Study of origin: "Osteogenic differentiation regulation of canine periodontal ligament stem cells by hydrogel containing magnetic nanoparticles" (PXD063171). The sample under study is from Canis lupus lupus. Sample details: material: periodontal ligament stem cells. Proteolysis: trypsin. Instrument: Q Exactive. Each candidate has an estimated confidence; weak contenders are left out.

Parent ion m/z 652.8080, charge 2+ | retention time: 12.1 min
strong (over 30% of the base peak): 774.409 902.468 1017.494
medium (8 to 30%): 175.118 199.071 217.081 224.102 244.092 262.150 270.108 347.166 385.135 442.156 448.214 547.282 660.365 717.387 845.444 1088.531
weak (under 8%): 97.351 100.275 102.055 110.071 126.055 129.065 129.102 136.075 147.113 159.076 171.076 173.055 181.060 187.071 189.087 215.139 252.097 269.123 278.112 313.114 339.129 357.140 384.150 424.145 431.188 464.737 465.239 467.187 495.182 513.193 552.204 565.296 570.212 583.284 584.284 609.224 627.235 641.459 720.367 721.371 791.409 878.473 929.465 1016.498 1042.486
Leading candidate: ESADGAGGLVTGDR
ID confidence: very high, 99%
Share of listed intensity explained: 73%
Backbone bonds with an ion: 11 of 13
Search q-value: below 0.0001
From protein: Cation-independent mannose-6-phosphate receptor (IGF2R, B1H0W0)
Protein positions: 2451-2464
Taxon: Canis lupus
Residues the ladder does not order: E1-S2, G12-D13
Peak assignments:
mz,ion
774.409,y8
902.468,y10
1017.494,y11
448.214,y4
717.387,y7
547.282,y5
442.156,b5-18
845.444,y9
175.118,y1
199.071,b2-18
244.092,int(ADG)
1088.531,y12
270.108,b3-18
660.365,y6
217.081,b2
385.135,b4-18
347.166,y3
189.087,a2
102.055,a1
513.193,b6-18
187.071,int(AD)
627.235,b8-18
129.065,int(GA)
431.188,y4-17
159.076,int(SA)
173.055,int(DG)
570.212,b7-18